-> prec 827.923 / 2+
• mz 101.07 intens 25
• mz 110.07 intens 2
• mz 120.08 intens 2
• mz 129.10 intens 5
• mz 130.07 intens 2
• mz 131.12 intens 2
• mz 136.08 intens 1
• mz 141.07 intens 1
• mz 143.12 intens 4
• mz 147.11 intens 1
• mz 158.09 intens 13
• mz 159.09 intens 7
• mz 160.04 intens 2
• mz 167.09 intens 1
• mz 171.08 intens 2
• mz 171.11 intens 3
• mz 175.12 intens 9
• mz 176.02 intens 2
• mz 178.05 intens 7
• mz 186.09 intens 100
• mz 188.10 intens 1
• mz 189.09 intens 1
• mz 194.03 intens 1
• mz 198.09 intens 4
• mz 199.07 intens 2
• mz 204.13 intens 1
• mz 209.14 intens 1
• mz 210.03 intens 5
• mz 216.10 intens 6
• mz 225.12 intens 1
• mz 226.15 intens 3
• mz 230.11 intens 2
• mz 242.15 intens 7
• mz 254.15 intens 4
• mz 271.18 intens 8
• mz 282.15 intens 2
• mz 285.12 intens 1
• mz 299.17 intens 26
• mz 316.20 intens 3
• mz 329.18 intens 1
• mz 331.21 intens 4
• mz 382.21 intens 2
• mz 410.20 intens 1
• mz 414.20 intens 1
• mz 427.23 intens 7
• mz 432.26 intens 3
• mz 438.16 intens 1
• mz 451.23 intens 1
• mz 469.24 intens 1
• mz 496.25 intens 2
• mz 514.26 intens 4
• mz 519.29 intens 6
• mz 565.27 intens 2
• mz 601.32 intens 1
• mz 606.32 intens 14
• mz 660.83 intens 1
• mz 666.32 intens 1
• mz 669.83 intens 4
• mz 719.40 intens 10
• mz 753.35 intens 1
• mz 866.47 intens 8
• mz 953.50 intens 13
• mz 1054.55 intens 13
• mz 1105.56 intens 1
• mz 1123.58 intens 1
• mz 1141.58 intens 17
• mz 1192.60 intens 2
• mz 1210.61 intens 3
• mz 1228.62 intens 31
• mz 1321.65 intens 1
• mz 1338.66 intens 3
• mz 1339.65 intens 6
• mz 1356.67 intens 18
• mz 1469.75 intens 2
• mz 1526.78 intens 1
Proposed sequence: [Carbamidomethyl]-AGIQSSTSFLSSTGVR (prob. 85%) / something unlisted (prob. 15%)
Molecular formula: C69H115N21O26
Calculated monoisotopic mass: 1653.8322 Da
Share of listed intensity explained: 83%
Backbone bonds with an ion: 14 of 15
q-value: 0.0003
Explained peaks: b2 at 186.09, y12 at 1228.62, b3 at 299.17, a1 at 101.07, y13 at 1356.67, y11 at 1141.58, y6 at 606.32, y9 at 953.50, y10 at 1054.55, a2 at 158.09, y7 at 719.40, y1 at 175.12, a3 at 271.18, y8 at 866.47, b4 at 427.23, internal-IQ at 242.15, y13-NH3 at 1339.65, internal-QS at 216.10, y5 at 519.29, y13-H2O^2 at 669.83, b5 at 514.26, y3 at 331.21, internal-QS-H2O at 198.09, internal-GI-CO at 143.12, internal-GI at 171.11, y12-H2O at 1210.61, y13-H2O at 1338.66, y4 at 432.26, b5-H2O at 496.25, y14 at 1469.75, imm F at 120.08, internal-ST-H2O at 171.08, y11-H2O at 1123.58, b4-NH3 at 410.20, internal-IQS at 329.18, internal-QS-CO at 188.10, y15 at 1526.78, internal-ST at 189.09

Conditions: Species: Macrostomum lignano. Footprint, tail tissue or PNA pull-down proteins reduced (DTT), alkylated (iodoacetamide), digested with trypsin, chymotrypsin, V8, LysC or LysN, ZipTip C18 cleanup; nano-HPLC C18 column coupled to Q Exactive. Sample details: strain: DV1; material: adhesive footprints. Peptides were generated by digestion with trypsin. These are HCD spectra acquired on Q Exactive.